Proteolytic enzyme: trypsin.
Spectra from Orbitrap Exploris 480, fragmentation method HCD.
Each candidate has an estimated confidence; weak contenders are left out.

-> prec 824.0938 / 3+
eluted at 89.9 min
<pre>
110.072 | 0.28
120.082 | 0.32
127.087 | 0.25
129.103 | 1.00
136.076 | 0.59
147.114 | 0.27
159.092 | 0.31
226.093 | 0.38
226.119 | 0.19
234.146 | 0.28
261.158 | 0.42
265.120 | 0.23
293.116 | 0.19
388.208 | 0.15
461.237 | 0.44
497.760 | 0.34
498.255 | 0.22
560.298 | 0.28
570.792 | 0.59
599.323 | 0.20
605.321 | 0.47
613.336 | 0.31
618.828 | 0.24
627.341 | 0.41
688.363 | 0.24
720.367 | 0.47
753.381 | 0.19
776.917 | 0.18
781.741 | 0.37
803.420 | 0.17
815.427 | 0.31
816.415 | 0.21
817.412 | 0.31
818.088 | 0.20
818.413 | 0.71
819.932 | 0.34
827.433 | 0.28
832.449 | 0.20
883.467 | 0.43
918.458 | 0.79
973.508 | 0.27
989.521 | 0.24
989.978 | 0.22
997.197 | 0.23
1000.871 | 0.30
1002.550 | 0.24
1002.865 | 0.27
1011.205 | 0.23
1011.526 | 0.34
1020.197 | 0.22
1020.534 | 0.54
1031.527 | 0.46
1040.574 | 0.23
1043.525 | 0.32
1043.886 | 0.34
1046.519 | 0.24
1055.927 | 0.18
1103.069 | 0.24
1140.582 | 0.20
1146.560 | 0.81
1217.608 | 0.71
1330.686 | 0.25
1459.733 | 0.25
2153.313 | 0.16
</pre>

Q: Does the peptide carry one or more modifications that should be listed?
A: No, nothing to report.

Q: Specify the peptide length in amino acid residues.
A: It has 22 residues.

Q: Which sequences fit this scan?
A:
* RENKNLQQEIADLTEQVAEGGK: 99%

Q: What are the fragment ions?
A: y1-H2O = 129.103, y11 = 1146.560, y9 = 918.458, y12 = 1217.608, prec-NH3^3 = 818.413, b9^2 = 570.792, b12^2 = 720.367, y10 = 1031.527, y5 = 461.237, b7 = 883.467, y3 = 261.158, b10^2 = 627.341, b8 = 1011.526, b8-NH3^2 = 497.760, y8 = 817.412, b14^2 = 827.433, y6 = 560.298, y1 = 147.114, y13 = 1330.686, y14 = 1459.733, b10-NH3^2 = 618.828, y7 = 688.363, prec-H2O^3 = 818.088, b9 = 1140.582, b13^2 = 776.917

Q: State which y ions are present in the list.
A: y1, y3, y5, y6, y7, y8, y9, y10, y11, y12, y13 and y14.

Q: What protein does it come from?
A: Myosin-4-like (LOC110075059, A0ABM5FM93, Pogona vitticeps), residues 1503 to 1524 (other genes whose proteins hold it: 1).

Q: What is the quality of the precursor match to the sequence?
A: That is an error of +5.5 ppm, since the calculated m/z is 824.0893.